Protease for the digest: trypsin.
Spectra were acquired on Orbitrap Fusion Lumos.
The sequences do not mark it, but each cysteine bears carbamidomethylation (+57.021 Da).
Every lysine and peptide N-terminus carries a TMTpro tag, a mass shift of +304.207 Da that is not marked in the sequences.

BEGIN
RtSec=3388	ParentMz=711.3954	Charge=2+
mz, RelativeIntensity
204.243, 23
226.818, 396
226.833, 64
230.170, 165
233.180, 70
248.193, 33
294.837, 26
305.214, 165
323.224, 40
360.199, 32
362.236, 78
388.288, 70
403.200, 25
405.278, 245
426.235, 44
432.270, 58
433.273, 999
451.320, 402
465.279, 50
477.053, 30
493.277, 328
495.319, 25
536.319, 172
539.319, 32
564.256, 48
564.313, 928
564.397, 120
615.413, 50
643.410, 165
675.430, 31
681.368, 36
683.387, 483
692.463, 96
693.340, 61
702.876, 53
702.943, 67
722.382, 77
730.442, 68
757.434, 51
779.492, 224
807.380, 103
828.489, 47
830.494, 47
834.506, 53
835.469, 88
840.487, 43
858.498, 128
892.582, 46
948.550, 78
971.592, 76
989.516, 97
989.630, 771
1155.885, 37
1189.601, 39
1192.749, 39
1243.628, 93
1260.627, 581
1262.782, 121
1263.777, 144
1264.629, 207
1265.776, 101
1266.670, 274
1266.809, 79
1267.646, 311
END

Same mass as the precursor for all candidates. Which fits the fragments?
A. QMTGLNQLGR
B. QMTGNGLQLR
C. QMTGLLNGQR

(C)

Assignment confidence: near certain, 99%
Assignments:
- whole tag, 305.214
- y_3+, 360.199
- int. MTGL, 403.200
- a_1+, 405.278
- b_1+, 433.273
- a_2+, 536.319
- b_2+, 564.313
- y_6-NH3+, 683.387
- precursor-NH3++, 702.876
- b_4+, 722.382
- y_7+, 757.434
- b_5+, 835.469
- b_6+, 948.550
- y_9+, 989.516
Likely interfering peptide: QPLSQIK/2 at m/z 711.45, with y_1+ 451.320, b_3+ 643.410, y_3+ 692.463, b_4+ 730.442, y_4+ 779.492, b_5+ 858.498, y_5+ 892.582, y_6+ 989.630